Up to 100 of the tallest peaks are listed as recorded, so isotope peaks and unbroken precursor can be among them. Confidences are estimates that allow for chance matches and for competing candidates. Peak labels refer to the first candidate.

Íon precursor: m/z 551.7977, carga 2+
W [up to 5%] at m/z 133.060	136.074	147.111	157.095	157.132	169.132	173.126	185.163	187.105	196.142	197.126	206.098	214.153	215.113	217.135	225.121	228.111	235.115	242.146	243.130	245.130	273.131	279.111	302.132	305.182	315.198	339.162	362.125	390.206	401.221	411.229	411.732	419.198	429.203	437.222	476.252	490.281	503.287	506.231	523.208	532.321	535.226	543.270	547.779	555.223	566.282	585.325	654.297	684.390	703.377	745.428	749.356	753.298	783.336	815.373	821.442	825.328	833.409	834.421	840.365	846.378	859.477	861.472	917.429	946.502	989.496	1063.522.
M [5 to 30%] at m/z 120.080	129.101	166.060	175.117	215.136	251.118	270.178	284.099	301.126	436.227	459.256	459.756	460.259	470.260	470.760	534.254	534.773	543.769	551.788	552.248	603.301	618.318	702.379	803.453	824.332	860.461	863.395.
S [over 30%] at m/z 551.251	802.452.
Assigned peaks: a2 = 129.101; y1 = 147.111; b2 = 157.095; y2-17 = 187.105; b3 = 270.178; y3 = 305.182; b4 = 401.221; y5 = 459.256; y7 = 603.301; y8 = 702.379; y8 iso1 = 703.377; y9 = 833.409; y10 = 946.502
Best hit: GVLMVGSPGTGK (highly likely)
PTMs: none | Calculated mass: 1101.5852 Da | Share of listed intensity explained: 10% | Bond coverage: 7 of 11 | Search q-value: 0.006 | Precursor neutral mass: 1101.581 Da

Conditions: The digesting enzyme was trypsin. Instrument and fragmentation method: Orbitrap Exploris 480, HCD.